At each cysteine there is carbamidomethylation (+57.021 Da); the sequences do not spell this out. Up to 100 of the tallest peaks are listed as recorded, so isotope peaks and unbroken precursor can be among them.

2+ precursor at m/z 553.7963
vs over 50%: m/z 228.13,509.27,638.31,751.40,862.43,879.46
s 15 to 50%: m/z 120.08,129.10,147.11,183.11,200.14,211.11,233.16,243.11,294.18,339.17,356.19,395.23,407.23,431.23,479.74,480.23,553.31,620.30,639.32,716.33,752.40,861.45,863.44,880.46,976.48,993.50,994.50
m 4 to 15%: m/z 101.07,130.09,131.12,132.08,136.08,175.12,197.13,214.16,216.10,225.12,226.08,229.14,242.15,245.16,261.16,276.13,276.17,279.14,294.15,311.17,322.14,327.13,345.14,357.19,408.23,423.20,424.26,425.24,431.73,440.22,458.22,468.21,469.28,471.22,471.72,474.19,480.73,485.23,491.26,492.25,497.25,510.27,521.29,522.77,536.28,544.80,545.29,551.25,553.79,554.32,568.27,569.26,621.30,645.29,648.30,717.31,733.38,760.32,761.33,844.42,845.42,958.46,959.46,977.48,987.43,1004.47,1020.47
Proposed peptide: LNQLENTFK
Reliability: 0.99
Chemical formula: C49H79N13O16
Calculated mass: 1105.5768 Da
Precursor error: +1.1 ppm
Share of listed intensity explained: 68%
Bonds covered: 8 of 8
Observed mass: 1105.578 Da
Order not fixed by the main ion series: none
Peak identities: Imm-Q (101.07), Imm-F (120.08), y1-H2O+ (129.10), y1-NH3+ (130.09), y1+ (147.11), a2+ (200.14), b2-NH3+ (211.11), QL-CO internal (214.16), NT internal (216.10), b2+ (228.13), b2+ 13C (229.14), QL internal (242.15), NQ internal (243.11), y2-H2O+ (276.17), y2+ (294.18), ENT-H2O internal (327.13), b3-NH3+ (339.17), ENT internal (345.14), b3+ (356.19), y3+ (395.23), y7-H2O++ (431.23), y7-H2O++ 13C (431.73), LENT internal (458.22), b4+ (469.28), NQLE internal (485.23), y4-H2O+ (491.26), y8++ (497.25), y4+ (509.27), y4+ 13C (510.27), prec-NH3++ (545.29), prec++ (553.79), y5-H2O+ (620.30), y5+ (638.31), y5+ 13C (639.32), y6+ (751.40), y6+ 13C (752.40), y7-H2O+ (861.45), y7-NH3+ (862.43), y7-NH3+ 13C (863.44), y7+ (879.46), y7+ 13C (880.46), y8-NH3+ (976.48), y8-NH3+ 13C (977.48), y8+ (993.50), y8+ 13C (994.50)

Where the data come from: The sample: run type: standard. Fragmentation = HCD. No biological sample was used; the peptides were synthesised.